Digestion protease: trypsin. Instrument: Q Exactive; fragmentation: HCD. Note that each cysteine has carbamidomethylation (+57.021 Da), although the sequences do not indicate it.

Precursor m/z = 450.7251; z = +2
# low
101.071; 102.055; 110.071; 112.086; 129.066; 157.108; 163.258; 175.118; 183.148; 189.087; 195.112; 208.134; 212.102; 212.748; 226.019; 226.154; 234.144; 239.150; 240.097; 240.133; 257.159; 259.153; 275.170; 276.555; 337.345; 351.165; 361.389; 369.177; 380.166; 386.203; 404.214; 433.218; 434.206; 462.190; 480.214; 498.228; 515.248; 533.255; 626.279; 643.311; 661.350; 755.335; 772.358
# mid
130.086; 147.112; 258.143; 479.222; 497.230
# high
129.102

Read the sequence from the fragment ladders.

The precursor at m/z 450.7251, charge 2+, has a neutral mass of 899.436 Da.

y ladder (C-terminus first), start = water + proton (19.018):
y1 147.112: +128.094 = K
y2 275.170: +128.058 = Q
y3 404.214: +129.044 = E
y4 533.255: +129.041 = E
y5 661.350: +128.095 = K
MH+ minus the last y ion: 239.09 = an unread stretch

Beginning at a proton (1.007), read the b ions from the N-terminus:
b ion 240.097: +239.090 = an unread stretch
b ion 497.230: +257.133 = a gap that could be A + W, or E + K, or R + T
b ion 626.279: +129.049 = E
Gap between the last b ion and the whole peptide (MH+, less water): 256.15 = a gap that could be K + Q

Sequence with mass gaps: [239.090 Da]KEEQK.

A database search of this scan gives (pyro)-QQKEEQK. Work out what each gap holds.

239.090 Da is (pyro)-QQ, whose residues add up to 239.091.
Whole peptide: calculated 899.435 Da, measured 899.436.

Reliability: 99%
Ion assignments: 101.071 is Q immonium, 102.055 is E immonium, 129.102 is y1-H2O, 130.086 is y1-NH3, 147.112 is y1, 212.102 is a2, 240.097 is b2, 257.159 is y2-H2O, 258.143 is y2-NH3, 275.170 is y2, 351.165 is b3-NH3, 386.203 is y3-H2O, 404.214 is y3, 479.222 is b4-H2O, 497.230 is b4, 515.248 is y4-H2O, 533.255 is y4, 626.279 is b5, 661.350 is y5